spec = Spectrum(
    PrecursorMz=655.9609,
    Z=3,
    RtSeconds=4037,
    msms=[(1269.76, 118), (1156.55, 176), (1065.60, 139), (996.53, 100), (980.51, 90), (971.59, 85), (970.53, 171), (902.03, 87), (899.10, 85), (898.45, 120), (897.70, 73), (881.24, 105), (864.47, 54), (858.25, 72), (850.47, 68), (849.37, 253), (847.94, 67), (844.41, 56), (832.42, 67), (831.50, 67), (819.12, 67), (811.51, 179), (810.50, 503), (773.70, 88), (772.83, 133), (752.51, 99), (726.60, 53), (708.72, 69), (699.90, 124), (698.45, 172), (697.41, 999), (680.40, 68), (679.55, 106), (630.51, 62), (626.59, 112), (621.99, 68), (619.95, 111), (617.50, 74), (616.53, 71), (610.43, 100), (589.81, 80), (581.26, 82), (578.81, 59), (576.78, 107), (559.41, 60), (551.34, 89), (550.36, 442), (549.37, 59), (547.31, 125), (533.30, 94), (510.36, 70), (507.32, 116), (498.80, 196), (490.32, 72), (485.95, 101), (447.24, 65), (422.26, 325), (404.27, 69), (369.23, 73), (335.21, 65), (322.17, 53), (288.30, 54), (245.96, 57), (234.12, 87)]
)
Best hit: AVTDC[Carbamidomethyl]TSNFC[Carbamidomethyl]LFQSTSK (prob. 99%)
Modifications: carbamidomethylation on C5 and carbamidomethylation on C10
Explained intensity: 63%
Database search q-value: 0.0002
Precursor neutral mass: 1964.861 Da
Peak labels: 697.41: y6 | 810.50: y7 | 550.36: y5 | 422.26: y4 | 849.37: b8 | 498.80: b9^2+ | 811.51: y7 M+1 | 1156.55: b10 | 698.45: y6 M+1 | 970.53: y8 | 772.83: b13^2+ | 547.31: b5 | 699.90: b12-H2O^2+ | 898.45: y15^2+ | 485.95: y8^2+ | 996.53: b9 | 533.30: y5-NH3 | 551.34: y5 M+1 | 234.12: y2 | 971.59: y8 M+1 | 369.23: b4-H2O | 616.53: y10^2+ | 404.27: y4-H2O | 850.47: b8 M+1 | 847.94: y14^2+ | 335.21: y3 | 559.41: y9^2+ | 578.81: b10^2+

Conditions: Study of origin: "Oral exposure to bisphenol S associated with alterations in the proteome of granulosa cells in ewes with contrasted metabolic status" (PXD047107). Biological source: Ovis aries. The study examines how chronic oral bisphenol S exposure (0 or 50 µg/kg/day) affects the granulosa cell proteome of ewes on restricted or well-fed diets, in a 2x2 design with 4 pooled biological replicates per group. Conditions of this sample: strain: Ile-de-France; material: granulosa cells from preovulatory follicles; fraction: gel band 1. The protease here was trypsin. Run on LTQ Orbitrap Velos. Fragment m/z values are accurate only to about 0.5.